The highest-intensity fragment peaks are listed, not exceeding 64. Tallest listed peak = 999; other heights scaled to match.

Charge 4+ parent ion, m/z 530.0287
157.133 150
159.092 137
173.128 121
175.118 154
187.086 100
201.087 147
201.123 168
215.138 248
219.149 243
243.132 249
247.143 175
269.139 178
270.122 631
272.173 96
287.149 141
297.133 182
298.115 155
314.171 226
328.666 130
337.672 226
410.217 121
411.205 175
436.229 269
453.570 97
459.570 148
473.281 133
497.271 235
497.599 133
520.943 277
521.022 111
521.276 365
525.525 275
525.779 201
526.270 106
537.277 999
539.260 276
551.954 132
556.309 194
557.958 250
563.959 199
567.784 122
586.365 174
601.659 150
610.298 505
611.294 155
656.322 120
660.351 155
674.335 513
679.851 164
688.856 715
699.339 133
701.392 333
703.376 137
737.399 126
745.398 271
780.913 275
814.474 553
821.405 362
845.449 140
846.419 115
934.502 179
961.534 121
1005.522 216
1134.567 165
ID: QWLEALGGKEALFHTFNR
Conf.: confident
PTMs: none
Calculated mass: 2116.0854 Da
Precursor error: +0.1 ppm
Share of listed intensity explained: 65%
Protein: Rho GTPase-activating protein 10 (Arhgap10, Q6Y5D8)
Residues: 362-379
Taxon: Mus musculus
Order taken from the database: Q1-W2, G8-K9, A11-L12, F16-N17
Matched peaks:
537.277	y4
688.856	y12++
674.335	y5
610.298	b5-H2O
521.276	y14+++ 13C
821.405	y6
520.943	y14+++
539.260	b4-H2O
525.525	precursor-H2O++++
780.913	y14++
745.398	y13++
436.229	y3
243.132	LE internal
215.138	LE-CO internal
497.271	y13+++
337.672	y5++
314.171	LEA internal
1005.522	y8
525.779	precursor-H2O++++ 13C
563.959	y15+++
297.133	b2-H2O
269.139	y4++
411.205	y6++
1134.567	y9
679.851	y12-H2O++
660.351	y11++
298.115	b2-NH3
175.118	y1
601.659	y16+++
459.570	y12+++
201.087	EA internal
287.149	a2
159.092	imm(W)
328.666	y5-H2O++
567.784	y9++
410.217	b3-H2O
656.322	y5-H2O

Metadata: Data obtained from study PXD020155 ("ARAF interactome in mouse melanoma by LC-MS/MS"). The sample originates from Mus musculus. Experimental condition: strain: NRAS-mutated mouse melanoma cells; material: cultured melanoma cells; medium: HAM F-12 with 10% fetal bovine serum; extract: anti-ARAF immunoprecipitation, on-bead tryptic digest. Peptides were generated by digestion with trypsin. Fragmentation was carried out by HCD, with Q Exactive HF-X as the instrument.